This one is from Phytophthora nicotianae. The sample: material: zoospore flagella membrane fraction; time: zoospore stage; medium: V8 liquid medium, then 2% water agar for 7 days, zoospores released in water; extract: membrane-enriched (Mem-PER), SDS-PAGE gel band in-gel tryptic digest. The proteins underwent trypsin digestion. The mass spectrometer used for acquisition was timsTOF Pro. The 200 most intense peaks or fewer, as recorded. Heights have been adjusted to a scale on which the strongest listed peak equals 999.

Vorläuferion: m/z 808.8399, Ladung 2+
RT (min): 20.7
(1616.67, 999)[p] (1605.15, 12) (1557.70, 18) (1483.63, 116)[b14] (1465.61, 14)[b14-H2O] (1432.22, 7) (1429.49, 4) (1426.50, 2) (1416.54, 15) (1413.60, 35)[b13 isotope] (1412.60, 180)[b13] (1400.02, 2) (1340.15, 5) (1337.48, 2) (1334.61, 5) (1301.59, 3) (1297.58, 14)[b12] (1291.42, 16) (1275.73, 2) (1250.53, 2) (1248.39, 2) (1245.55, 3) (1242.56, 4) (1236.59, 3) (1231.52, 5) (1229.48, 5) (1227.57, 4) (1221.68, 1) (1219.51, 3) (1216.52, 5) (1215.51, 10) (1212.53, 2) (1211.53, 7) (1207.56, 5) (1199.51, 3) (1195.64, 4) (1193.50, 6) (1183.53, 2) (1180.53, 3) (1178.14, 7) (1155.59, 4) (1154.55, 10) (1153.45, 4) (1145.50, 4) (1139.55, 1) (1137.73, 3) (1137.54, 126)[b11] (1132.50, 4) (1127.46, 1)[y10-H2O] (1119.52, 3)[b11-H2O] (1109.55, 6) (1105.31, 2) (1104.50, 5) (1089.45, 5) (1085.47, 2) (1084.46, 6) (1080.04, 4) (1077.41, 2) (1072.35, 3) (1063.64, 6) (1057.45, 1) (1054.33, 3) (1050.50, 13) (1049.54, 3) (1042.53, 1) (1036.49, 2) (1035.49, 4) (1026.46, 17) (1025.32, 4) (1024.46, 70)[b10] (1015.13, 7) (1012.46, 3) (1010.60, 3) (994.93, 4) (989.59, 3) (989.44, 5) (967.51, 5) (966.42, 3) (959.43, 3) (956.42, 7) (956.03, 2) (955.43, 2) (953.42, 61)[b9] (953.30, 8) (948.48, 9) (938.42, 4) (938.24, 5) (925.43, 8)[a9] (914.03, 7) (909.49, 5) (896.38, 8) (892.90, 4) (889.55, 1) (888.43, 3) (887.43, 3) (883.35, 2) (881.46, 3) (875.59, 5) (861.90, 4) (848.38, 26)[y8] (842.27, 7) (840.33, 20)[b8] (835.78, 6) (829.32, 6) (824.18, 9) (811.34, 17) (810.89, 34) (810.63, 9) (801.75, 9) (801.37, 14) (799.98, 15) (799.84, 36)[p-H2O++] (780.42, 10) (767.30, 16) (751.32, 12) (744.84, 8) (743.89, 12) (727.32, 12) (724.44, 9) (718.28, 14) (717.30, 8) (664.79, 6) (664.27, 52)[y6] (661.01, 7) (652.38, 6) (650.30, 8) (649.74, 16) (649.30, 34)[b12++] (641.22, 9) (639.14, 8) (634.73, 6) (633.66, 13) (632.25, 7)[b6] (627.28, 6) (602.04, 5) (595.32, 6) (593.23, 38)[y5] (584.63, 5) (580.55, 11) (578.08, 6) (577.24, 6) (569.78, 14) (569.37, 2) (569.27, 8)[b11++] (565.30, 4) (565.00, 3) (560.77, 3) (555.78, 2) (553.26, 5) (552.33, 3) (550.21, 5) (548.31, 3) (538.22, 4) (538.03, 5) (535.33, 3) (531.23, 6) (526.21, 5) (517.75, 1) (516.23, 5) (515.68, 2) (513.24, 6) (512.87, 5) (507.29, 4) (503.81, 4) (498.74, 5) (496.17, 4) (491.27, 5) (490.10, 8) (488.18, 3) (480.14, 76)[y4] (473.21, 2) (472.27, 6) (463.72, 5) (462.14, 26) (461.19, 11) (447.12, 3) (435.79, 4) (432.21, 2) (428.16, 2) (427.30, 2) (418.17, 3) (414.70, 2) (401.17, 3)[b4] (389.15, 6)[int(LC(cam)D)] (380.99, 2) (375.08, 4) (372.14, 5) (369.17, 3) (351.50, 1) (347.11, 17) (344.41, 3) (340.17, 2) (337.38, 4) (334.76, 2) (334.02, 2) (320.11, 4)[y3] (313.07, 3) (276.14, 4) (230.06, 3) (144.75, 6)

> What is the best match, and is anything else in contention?
SPSEAC(cam)HALALC(cam)DAD, probability 99%

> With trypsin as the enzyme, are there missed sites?
None were missed.

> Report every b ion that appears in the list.
b4, b6, b8, b9, b10, b11, b12, b13 and b14.

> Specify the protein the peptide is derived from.
Proactivator polypeptide (AM587_10016984, A0A0W8C800), residues 1090 to 1104; the same sequence is also encoded elsewhere (other genes: 4).